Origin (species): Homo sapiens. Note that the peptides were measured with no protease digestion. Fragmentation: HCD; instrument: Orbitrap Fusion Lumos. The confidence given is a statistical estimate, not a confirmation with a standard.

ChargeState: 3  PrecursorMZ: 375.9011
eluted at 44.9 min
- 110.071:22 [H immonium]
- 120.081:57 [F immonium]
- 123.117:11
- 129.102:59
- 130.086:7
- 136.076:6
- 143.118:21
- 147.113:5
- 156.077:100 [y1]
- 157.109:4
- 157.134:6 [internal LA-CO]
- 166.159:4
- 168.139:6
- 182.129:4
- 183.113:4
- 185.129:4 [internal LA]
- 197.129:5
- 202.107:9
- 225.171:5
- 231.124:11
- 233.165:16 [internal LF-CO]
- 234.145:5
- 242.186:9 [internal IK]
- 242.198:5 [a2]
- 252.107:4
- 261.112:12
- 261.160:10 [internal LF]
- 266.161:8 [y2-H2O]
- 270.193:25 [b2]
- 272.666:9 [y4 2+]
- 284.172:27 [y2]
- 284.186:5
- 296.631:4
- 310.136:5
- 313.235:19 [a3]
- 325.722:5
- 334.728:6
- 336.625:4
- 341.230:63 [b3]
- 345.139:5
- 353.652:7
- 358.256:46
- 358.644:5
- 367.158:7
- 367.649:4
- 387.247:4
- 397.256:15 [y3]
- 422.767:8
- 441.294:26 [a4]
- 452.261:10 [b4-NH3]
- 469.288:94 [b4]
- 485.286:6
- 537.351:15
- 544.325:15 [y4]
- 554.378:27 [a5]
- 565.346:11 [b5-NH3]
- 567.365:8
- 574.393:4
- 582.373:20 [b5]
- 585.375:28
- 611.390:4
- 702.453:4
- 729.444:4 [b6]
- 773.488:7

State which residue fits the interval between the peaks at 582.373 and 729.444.
The peaks are 147.071 apart, matching phenylalanine (F) with residue mass 147.068.

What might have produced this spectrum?
RLAQLFIKH
Confidence: 99%

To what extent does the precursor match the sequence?
The calculated value is m/z 375.9012, and the resulting error is -0.3 ppm.